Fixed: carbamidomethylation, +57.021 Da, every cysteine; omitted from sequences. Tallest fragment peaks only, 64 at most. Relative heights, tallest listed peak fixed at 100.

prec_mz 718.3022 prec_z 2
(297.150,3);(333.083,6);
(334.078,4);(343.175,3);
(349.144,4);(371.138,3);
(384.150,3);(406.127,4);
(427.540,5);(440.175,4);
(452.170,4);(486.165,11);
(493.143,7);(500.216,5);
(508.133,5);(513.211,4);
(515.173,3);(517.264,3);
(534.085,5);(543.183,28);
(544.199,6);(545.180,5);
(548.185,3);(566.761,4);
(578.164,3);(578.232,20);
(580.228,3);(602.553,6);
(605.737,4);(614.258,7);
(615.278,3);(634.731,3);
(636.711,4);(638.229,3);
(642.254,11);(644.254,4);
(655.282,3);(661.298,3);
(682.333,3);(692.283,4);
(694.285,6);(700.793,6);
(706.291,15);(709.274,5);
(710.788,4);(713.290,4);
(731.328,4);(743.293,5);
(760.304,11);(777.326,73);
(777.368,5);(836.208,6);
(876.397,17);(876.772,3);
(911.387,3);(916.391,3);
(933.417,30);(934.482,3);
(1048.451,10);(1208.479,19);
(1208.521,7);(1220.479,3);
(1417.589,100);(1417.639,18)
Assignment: QVCDGVAQCQDR
Confidence in the match: near certain
PTMs: only the fixed ones; Monoisotopic mass: 1434.5980 Da; Cleavages seen: 7 of 11; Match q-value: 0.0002; Neutral mass: 1434.590 Da; Residues the ladder does not order: Q1-V2, C9-R12
Peak identities:
333.08 → int. CDG
371.14 → b3-NH3
486.17 → b4-NH3
543.18 → b5-NH3
578.23 → y4
642.25 → b6-NH3
706.29 → y5
713.29 → b7-NH3
760.30 → y6-NH3
777.33 → y6
876.40 → y7
916.39 → y8-NH3
933.42 → y8
1048.45 → y9
1208.48 → y10

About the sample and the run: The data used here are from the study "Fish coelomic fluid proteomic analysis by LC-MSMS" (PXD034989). The protein sample was treated with trypsin for digestion. Instrument = timsTOF Pro.